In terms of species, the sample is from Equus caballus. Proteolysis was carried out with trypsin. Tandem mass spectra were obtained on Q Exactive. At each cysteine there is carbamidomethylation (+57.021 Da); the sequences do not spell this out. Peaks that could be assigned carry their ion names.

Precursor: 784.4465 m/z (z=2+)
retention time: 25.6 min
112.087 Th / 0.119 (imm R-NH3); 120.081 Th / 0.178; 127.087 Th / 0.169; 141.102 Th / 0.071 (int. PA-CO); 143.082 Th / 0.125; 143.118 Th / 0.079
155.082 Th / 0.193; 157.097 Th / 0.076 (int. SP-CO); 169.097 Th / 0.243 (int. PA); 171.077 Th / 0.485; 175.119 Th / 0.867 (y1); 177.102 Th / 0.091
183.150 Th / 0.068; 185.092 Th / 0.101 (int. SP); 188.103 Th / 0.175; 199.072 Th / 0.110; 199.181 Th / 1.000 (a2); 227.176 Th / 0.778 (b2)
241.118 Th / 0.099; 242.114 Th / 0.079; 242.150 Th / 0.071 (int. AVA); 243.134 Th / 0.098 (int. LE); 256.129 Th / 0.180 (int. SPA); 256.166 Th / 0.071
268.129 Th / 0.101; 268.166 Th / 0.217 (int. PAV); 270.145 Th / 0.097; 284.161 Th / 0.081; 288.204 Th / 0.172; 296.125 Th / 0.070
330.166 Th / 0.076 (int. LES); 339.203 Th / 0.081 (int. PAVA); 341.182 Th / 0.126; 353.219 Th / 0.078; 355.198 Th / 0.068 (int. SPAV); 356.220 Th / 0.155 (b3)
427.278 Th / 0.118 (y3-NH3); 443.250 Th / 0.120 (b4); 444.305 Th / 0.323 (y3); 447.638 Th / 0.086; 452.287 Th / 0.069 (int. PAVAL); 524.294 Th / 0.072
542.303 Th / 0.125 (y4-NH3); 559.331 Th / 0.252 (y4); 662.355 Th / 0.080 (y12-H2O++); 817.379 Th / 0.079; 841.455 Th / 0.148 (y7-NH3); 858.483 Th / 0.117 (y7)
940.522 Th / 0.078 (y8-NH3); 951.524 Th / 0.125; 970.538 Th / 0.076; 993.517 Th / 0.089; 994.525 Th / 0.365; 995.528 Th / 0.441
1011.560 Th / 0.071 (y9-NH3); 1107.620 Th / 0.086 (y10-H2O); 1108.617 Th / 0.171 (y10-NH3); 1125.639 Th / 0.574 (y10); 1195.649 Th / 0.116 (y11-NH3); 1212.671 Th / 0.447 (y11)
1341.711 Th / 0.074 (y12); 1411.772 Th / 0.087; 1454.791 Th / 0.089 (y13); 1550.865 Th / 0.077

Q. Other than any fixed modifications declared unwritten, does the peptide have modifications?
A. Nope.

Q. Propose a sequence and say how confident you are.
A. LLESPAVALDDIRR (0.99)

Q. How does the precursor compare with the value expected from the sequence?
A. The mass error is +3.5 ppm, as the calculated m/z is 784.4438.

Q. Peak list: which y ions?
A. y1, y3, y4, y7, y10, y11, y12 and y13.

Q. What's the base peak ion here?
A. The m/z 199.181 peak is a2, meaning the first 2 residues (LL), charge 1+, minus CO.